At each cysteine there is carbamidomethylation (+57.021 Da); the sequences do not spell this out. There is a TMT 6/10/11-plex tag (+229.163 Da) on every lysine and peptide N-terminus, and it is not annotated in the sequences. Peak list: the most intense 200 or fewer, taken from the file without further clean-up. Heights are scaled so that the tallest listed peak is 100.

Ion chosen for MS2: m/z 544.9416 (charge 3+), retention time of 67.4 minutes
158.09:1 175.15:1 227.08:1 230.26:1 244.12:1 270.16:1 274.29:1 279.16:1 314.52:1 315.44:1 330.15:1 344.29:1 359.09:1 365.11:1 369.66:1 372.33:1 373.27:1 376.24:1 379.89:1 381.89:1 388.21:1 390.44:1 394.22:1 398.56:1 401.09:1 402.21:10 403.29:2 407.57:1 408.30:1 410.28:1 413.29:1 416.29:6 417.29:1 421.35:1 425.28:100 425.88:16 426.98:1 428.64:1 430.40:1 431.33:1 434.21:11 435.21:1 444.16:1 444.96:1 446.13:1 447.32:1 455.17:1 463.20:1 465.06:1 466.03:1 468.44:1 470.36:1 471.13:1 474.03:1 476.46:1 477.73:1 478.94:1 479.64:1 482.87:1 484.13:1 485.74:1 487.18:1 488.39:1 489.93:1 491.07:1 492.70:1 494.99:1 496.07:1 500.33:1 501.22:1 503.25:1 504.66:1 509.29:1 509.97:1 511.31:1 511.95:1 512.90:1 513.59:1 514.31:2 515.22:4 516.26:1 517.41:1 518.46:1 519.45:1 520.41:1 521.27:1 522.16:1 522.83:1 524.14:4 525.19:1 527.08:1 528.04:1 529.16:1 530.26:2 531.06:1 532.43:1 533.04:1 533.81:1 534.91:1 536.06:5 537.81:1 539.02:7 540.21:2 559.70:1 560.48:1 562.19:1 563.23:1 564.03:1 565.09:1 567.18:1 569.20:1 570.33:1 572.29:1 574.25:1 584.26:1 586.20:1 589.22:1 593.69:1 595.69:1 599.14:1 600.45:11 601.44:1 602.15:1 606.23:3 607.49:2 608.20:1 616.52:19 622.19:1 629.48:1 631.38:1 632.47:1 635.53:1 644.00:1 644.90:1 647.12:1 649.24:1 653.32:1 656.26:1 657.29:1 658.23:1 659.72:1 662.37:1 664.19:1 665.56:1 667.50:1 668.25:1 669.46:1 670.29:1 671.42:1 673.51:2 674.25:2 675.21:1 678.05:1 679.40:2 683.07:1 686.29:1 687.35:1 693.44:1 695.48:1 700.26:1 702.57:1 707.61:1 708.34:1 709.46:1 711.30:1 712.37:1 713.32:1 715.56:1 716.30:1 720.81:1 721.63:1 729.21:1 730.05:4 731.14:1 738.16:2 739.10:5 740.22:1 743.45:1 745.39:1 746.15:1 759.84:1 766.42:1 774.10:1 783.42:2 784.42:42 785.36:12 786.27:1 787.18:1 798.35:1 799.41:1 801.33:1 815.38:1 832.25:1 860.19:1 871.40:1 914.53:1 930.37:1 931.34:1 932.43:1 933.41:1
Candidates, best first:
* GDLPGDSRGDSATR (confidence 99%)
Modified residues: only the fixed ones
Molecular formula: C62[13C]4H110N21[15N]O26
Monoisotopic mass: 1631.8066 Da
Bonds covered: 8 of 13
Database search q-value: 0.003
Peak assignments:
434.21	y4
606.23	y6
425.28	y8(2+)
616.52	y12(2+)
674.25	y13(2+)
402.21	b2
515.22	b3
784.42	b6
600.45	b10(2+)
679.40	b12(2+)
730.05	b13(2+)
539.02	precursor-18(3+)
403.29	b2 M+1
435.21	y4 M+1
516.26	b3 M+1
785.36	b6 M+1

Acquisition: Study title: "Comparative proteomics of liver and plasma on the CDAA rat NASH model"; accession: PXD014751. Organism(s): Rattus norvegicus. Experimental condition: strain: Han Wistar (RjHan:WI); time: 12 weeks on diet; diet: CDAA and CSAA animals mixed in one TMT plex. Digestion was done with trypsin. Precursors were fragmented using CID; instrument: Orbitrap Fusion Lumos. MS2 resolution: low (0.5 m/z tolerance).